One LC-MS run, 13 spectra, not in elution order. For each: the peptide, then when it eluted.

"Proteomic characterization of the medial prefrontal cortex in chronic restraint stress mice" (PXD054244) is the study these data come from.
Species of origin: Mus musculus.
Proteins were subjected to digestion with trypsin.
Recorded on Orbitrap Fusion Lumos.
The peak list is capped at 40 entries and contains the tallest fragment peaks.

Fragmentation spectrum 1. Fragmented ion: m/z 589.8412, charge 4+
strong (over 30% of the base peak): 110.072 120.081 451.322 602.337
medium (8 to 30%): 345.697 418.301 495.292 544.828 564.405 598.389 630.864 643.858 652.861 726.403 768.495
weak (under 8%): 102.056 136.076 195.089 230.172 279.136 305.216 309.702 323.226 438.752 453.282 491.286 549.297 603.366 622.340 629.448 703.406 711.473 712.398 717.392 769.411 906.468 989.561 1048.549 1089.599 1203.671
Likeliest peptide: (tmtpro)-RNDSVIVDTFHGLFK(tmtpro) - high
Assignments: 110.072 is Imm-H, 602.337 is b8++, 120.081 is Imm-F, 451.322 is y1+, 652.861 is b9++, 643.858 is b9-H2O++, 598.389 is y2+, 768.495 is y4+, 345.697 is b3++, 495.292 is b6++, 544.828 is b7++, 726.403 is b10++, 305.216 is whole tag, 195.089 is HG internal, 711.473 is y3+, 1203.671 is b8+, 438.752 is b5++, 989.561 is b6+, 717.392 is b10-H2O++, 549.297 is b12+++, 453.282 is y5++
tR = 47.6 min

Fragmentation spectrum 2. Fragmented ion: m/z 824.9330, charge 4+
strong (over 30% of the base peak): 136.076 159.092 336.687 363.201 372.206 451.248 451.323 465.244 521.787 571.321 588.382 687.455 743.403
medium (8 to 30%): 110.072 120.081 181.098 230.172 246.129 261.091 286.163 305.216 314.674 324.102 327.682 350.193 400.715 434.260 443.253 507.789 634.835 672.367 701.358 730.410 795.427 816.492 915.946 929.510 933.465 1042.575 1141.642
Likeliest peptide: (tmtpro)-EHTAWLVMEYC(cam)LGSASDLLEVHK(tmtpro) - high
Assignments: 521.787 is b6++, 465.244 is b5++, 372.206 is b4++, 588.382 is y2+, 451.323 is y1+, 571.321 is b2+, 743.403 is b4+, 363.201 is b4-H2O++, 159.092 is Imm-W, 336.687 is b3++, 687.455 is y3+, 136.076 is Imm-Y, 327.682 is b3-H2O++, 816.492 is y4+, 110.072 is Imm-H, 1042.575 is b6+, 672.367 is b3+, 261.091 is ME internal, 434.260 is b1+, 286.163 is b2++, 730.410 is y11++, 701.358 is b9++, 305.216 is whole tag, 324.102 is YC(cam) internal, 1141.642 is b7+
tR = 57.3 min

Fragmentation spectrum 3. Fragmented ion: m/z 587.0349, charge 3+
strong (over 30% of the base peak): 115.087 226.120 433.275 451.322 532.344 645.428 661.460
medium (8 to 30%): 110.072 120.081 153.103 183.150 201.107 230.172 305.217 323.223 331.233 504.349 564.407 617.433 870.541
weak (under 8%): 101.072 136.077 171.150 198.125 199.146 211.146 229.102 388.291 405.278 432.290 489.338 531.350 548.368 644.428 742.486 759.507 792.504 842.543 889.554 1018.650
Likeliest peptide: (tmtpro)-QVLPQPMPIK(tmtpro) - high
Assignments: 645.428 is b3+, 532.344 is b2+, 661.460 is y3+, 451.322 is y1+, 433.275 is b1+, 226.120 is PQ internal, 870.541 is b5+, 564.407 is y2+, 183.150 is LP-CO internal, 201.107 is PM-CO internal, 504.349 is a2+, 331.233 is y3++, 305.217 is whole tag, 617.433 is a3+, 405.278 is a1+, 198.125 is PQ-CO internal, 229.102 is PM internal, 889.554 is y5+, 842.543 is a5+, 792.504 is y4+, 211.146 is LP internal, 101.072 is Imm-Q, 742.486 is b4+, 644.428 is y3-NH3+
tR = 40.2 min

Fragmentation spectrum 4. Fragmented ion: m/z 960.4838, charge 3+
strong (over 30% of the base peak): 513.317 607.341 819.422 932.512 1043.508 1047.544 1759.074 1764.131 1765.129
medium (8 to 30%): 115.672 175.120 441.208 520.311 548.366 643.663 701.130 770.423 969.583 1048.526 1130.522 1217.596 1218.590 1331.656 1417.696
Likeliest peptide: (tmtpro)-TNSPDLDSQSLSLSSGTDQEPLQR - high
Assignments: 819.422 is b5+, 607.341 is b3+, 513.317 is y4+, 932.512 is b6+, 1043.508 is y9+, 1047.544 is b7+, 520.311 is b2+, 770.423 is y6+, 175.120 is y1+, 1331.656 is b10-H2O+, 1417.696 is y13+, 1218.590 is y11+ 13C, 1217.596 is y11+
tR = 38.0 min

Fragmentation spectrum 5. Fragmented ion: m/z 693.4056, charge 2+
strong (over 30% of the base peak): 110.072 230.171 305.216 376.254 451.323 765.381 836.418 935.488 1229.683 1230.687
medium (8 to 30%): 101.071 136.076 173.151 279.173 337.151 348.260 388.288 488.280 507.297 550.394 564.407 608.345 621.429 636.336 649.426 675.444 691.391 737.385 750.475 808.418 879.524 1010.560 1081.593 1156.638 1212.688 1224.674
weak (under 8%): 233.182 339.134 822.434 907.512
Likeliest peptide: (tmtpro)-AMEEAVK(tmtpro) - high
Assignments: 451.323 is y1+, 836.418 is b5+, 765.381 is b4+, 376.254 is b1+, 305.216 is whole tag, 935.488 is b6+, 636.336 is b3+, 621.429 is y3+, 550.394 is y2+, 507.297 is b2+, 348.260 is a1+, 1010.560 is y6+, 879.524 is y5+, 737.385 is a4+, 750.475 is y4+, 608.345 is a3+
tR = 28.9 min

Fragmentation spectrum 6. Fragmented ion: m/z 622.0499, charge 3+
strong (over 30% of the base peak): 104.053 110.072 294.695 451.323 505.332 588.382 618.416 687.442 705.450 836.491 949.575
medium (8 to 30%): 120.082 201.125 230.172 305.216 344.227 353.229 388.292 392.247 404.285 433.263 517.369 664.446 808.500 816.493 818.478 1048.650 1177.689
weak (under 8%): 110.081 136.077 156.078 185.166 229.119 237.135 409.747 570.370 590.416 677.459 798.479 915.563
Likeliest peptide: (tmtpro)-SLLSMLVEVHK(tmtpro) - high
Assignments: 705.450 is b4+, 451.323 is y1+, 836.491 is b5+, 588.382 is y2+, 110.072 is Imm-H, 104.053 is Imm-M, 294.695 is y2++, 949.575 is b6+, 618.416 is b3+, 505.332 is b2+, 818.478 is b5-H2O+, 305.216 is whole tag, 392.247 is b1+, 816.493 is y4+, 344.227 is y3++, 1177.689 is b8+, 201.125 is LS internal, 808.500 is a5+, 1048.650 is b7+, 590.416 is a3+, 915.563 is y5+, 237.135 is VH internal, 798.479 is y4-H2O+, 570.370 is y2-H2O+, 229.119 is VE internal, 677.459 is a4+
tR = 53.0 min

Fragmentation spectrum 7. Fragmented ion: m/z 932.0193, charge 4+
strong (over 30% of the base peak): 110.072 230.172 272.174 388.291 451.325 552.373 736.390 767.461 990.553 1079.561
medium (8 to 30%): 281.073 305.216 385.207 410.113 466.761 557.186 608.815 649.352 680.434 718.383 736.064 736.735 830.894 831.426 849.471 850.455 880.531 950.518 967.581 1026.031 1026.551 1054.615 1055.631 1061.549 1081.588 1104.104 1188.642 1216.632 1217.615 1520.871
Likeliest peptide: (tmtpro)-SQESLTEHPSEMLK(tmtpro)PAPSISSISQTK(tmtpro) - high
Assignments: 110.072 is Imm-H, 736.390 is b4+, 1079.561 is b7+, 767.461 is y4+, 451.325 is y1+, 552.373 is y2+, 849.471 is b5+, 305.216 is whole tag, 608.815 is b8++, 950.518 is b6+, 680.434 is y3+, 649.352 is b3+, 1216.632 is b8+, 1054.615 is y7+, 967.581 is y6+, 1061.549 is b7-H2O+, 830.894 is b12++, 736.064 is b14+++, 718.383 is b4-H2O+
tR = 37.0 min

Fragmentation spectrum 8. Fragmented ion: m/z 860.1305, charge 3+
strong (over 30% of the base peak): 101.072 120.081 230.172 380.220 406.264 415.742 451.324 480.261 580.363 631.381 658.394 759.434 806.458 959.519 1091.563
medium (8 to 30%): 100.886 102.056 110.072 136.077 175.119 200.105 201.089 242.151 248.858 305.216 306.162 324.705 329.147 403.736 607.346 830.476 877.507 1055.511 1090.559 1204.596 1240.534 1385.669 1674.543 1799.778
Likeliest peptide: (tmtpro)-TPQQAEMLGLQAEAPEEK(tmtpro) - high
Assignments: 806.458 is y4+, 406.264 is b1+, 451.324 is y1+, 759.434 is b4+, 959.519 is b6+, 580.363 is y2+, 631.381 is b3+, 101.072 is Imm-Q, 1091.563 is b7+ 13C, 305.216 is whole tag, 1090.559 is b7+, 830.476 is b5+, 877.507 is y5+, 329.147 is QAE internal, 403.736 is y4++, 102.056 is Imm-E
tR = 40.5 min

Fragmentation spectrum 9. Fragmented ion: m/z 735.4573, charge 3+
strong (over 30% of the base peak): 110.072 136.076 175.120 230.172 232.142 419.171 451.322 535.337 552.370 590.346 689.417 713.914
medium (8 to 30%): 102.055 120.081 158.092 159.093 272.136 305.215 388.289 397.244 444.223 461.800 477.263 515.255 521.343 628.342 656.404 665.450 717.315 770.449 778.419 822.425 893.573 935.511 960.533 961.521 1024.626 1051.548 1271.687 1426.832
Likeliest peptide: (tmtpro)-K(tmtpro)GQFIEDLITK(tmtpro) - high
Assignments: 713.914 is b7++, 552.370 is y2+, 451.322 is y1+, 535.337 is b4++, 461.800 is b3++, 665.450 is y3+, 770.449 is b8++, 120.081 is Imm-F, 305.215 is whole tag, 656.404 is b6++, 102.055 is Imm-E, 1426.832 is b7+, 893.573 is y5+
tR = 48.0 min

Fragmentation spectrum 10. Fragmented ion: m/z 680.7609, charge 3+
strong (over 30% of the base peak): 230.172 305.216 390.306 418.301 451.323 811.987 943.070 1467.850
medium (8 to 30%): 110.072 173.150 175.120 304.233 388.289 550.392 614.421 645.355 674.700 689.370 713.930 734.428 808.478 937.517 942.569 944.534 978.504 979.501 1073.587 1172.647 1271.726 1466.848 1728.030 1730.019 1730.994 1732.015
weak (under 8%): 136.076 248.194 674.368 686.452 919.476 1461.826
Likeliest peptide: (tmtpro)-LPVGK(tmtpro)EEEVK(tmtpro) - high
Assignments: 418.301 is b1+, 305.216 is whole tag, 390.306 is a1+, 811.987 is y9++, 451.323 is y1+, 550.392 is y2+, 808.478 is y4+, 937.517 is y5+, 713.930 is y7++, 614.421 is b3+, 686.452 is PVGK(tmtpro) internal
tR = 32.1 min

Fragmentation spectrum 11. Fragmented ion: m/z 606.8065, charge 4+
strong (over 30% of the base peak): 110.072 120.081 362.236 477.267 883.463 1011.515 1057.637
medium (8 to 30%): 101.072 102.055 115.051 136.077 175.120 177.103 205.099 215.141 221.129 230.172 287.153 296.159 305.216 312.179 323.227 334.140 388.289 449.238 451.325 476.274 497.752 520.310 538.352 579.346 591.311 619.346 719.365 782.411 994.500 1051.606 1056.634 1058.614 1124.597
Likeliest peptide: (tmtpro)-GDNQTFGFEIQTYGLHHR - high
Assignments: 120.081 is Imm-F, 477.267 is b2+, 362.236 is b1+, 110.072 is Imm-H, 883.463 is y7+, 1011.515 is y8+, 175.120 is y1+, 619.346 is y5+, 205.099 is FG internal, 305.216 is whole tag, 177.103 is FG-CO internal, 591.311 is b3+, 782.411 is y6+, 101.072 is Imm-Q, 449.238 is y3+, 312.179 is y2+, 719.365 is b4+, 1124.597 is y9+, 102.055 is Imm-E, 136.077 is Imm-Y, 994.500 is y8-NH3+, 497.752 is y8-NH3++, 334.140 is GFE internal
tR = 38.2 min

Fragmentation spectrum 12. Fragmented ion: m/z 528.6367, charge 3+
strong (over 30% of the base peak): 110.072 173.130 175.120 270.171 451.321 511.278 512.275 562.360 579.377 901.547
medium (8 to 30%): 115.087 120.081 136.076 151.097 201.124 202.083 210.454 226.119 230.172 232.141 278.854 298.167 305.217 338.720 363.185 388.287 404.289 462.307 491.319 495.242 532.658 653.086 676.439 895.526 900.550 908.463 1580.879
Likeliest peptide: (tmtpro)-VSASSGDPQK(tmtpro) - high
Assignments: 451.321 is y1+, 562.360 is b3+, 579.377 is y2+, 491.319 is b2+, 305.217 is whole tag, 908.463 is b7+, 676.439 is y3+, 404.289 is b1+, 338.720 is y3++
tR = 22.9 min

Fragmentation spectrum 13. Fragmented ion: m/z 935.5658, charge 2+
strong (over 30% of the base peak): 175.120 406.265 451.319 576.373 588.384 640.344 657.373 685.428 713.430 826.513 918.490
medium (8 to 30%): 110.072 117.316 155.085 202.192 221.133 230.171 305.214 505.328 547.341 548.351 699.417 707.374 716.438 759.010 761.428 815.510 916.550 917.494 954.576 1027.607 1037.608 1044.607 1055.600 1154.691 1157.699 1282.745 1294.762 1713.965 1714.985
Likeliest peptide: (tmtpro)-TVAHIQTVQHK(tmtpro) - high
Assignments: 713.430 is b4+, 588.384 is y2+, 576.373 is b3+, 451.319 is y1+, 406.265 is b1+, 826.513 is b5+, 505.328 is b2+, 305.214 is whole tag, 954.576 is b6+, 1044.607 is y6+, 716.438 is y3+, 916.550 is y5+, 1055.600 is b7+, 1037.608 is b7-H2O+, 1282.745 is b9+, 1154.691 is b8+, 1294.762 is y8+, 1157.699 is y7+, 699.417 is y3-NH3+, 815.510 is y4+, 110.072 is Imm-H
tR = 21.6 min